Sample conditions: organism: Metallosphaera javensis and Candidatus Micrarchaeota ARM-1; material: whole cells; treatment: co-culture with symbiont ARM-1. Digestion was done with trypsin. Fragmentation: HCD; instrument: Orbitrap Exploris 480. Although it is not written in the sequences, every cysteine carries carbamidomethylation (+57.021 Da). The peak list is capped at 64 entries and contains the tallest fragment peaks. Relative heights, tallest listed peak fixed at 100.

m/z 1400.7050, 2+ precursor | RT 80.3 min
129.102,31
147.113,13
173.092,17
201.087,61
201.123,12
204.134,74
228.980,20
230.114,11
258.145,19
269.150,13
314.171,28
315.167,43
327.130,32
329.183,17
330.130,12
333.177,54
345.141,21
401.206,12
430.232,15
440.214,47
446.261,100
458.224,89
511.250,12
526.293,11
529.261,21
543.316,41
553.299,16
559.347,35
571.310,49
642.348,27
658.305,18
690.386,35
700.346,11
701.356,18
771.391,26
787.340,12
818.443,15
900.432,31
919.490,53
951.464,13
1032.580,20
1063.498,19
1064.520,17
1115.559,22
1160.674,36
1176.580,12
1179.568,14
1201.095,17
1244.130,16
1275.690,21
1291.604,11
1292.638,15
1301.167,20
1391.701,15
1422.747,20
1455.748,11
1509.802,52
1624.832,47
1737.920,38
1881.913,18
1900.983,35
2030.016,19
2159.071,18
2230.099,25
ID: AEISGIAEEYLDSFDKITQMILEGK (confident)
Modifications: none
Calculated mass: 2799.3888 Da
Precursor error: +2.4 ppm
Backbone bonds with an ion: 22 of 24
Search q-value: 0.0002
Precursor neutral mass: 2799.395 Da
Residues whose order the peaks leave open: A1-E2, S13-F14
Matched peaks: y1-H2O (129.102), y1 (147.113), a2 (173.092), b2 (201.087), int(IS) (201.123), y2 (204.134), int(TQ) (230.114), int(ISG) (258.145), b3 (314.171), y3-H2O (315.167), int(SGIA) (329.183), int(AEE) (330.130), y3 (333.177), b4 (401.206), a5 (430.232), b5-H2O (440.214), y4 (446.261), b5 (458.224), a6 (543.316), b6-H2O (553.299), y5 (559.347), b6 (571.310), b7 (642.348), y6 (690.386), b8 (771.391), y7 (818.443), b9 (900.432), y8 (919.490), y9 (1032.580), b10 (1063.498), y19++ (1115.559), y10 (1160.674), b11 (1176.580), y22++ (1244.130), y11 (1275.690), b12 (1291.604), prec-H2O++ (1391.701), y13 (1509.802), y14 (1624.832), y15 (1737.920), b17 (1881.913), y16 (1900.983), y17 (2030.016), y18 (2159.071), y19 (2230.099)